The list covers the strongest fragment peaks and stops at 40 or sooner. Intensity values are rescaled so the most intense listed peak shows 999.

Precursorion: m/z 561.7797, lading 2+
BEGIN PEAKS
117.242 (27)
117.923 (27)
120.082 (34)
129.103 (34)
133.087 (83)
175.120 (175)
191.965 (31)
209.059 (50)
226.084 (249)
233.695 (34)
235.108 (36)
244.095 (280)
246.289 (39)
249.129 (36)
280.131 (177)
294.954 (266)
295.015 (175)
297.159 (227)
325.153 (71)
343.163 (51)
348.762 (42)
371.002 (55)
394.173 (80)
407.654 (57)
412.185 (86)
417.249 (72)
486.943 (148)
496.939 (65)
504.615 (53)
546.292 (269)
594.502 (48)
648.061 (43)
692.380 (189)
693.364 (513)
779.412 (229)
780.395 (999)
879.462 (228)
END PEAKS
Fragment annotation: y1 at 175.120; y3 at 417.249; y4 at 546.292; y5 at 693.364; y6 at 780.395; y7 at 879.462; b2 at 244.095; b3 at 343.163; b2-H2O at 226.084; b3-H2O at 325.153; b4-H2O at 412.185; internal SF at 235.108; Imm-F at 120.082
Top candidate: ENVSFELQ[+0.9840]R (secure)
Chemical formula: C48H75N13O18
Bond coverage: 6 of 8
Precursor neutral mass: 1121.545 Da
Order not shown by the fragments: E1-N2, L7-Q8

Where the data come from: Source species: Homo sapiens. The peptides come from proteins digested with trypsin. Acquired with HCD fragmentation.